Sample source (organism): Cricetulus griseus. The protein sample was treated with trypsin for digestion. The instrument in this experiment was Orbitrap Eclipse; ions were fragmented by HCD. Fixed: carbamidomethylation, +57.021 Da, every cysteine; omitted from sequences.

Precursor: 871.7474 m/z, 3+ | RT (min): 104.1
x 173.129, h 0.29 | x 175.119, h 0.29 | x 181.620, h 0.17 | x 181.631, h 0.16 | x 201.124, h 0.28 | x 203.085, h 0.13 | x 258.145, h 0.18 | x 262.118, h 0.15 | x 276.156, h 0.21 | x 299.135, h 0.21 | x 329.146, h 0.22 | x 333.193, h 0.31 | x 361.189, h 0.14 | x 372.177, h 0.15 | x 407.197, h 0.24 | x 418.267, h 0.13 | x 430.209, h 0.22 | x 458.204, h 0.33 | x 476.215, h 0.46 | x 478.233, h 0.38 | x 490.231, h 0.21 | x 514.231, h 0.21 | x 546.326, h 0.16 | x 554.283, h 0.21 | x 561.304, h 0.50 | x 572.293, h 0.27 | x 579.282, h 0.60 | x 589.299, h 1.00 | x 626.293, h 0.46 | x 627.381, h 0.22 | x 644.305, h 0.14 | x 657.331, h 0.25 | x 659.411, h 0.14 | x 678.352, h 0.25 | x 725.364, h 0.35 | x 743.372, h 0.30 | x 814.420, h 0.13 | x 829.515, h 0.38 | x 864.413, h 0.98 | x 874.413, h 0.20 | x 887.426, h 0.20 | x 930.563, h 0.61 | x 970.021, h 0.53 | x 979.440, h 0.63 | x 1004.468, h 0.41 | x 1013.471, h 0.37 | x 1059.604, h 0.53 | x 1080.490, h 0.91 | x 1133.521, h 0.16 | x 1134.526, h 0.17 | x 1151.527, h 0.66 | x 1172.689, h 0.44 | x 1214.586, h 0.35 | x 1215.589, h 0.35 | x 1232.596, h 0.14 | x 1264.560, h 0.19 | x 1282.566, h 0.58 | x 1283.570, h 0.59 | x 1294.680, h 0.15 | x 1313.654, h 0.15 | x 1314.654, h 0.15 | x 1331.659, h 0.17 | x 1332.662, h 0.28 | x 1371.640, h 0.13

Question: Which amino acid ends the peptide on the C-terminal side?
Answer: K (lysine).

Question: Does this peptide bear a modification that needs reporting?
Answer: No modification to report.

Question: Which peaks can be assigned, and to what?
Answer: y2 +EK = 276.16, y3 +M = 407.20, y4 +A = 478.23, y5 +T = 579.28, y6 +V = 678.35, y8 +GE = 864.41, y9 +D = 979.44, y10 +T = 1080.49, y11 +A = 1151.53, y12 +M = 1282.57, b3 +FGG = 262.12, b4 +V = 361.19, b5 +D = 476.22, b6 +I = 589.30, b9 +PNS = 887.43, b12 +PFT = 1232.60, b13 +V = 1331.66, y2-H2O = 258.15, y11-H2O = 1133.52, y12-H2O = 1264.56, b5-H2O = 458.20, b12-H2O = 1214.59, b13-H2O = 1313.65, a4 = 333.19, a6 = 561.30, int MA = 203.09, int PNS = 299.14, int GGVD = 329.15, int PNSPFT = 644.31, y11-H2O isotope = 1134.53, b12-H2O isotope = 1215.59, y12 isotope = 1283.57, b13-H2O isotope = 1314.65

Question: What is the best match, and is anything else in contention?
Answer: FGGVDIPNSPFTVMATDGEVTAMEK
Match confidence: confident
Another precursor seems to contribute: TVEELLETGLIQVATK/2 at m/z 872.49, with b2 = 201.12, y4 = 418.27, y5 = 546.33, b5 = 572.29, y6 = 659.41, b7 = 814.42, y8 = 829.52, y9 = 930.56, y10 = 1059.60, y11 = 1172.69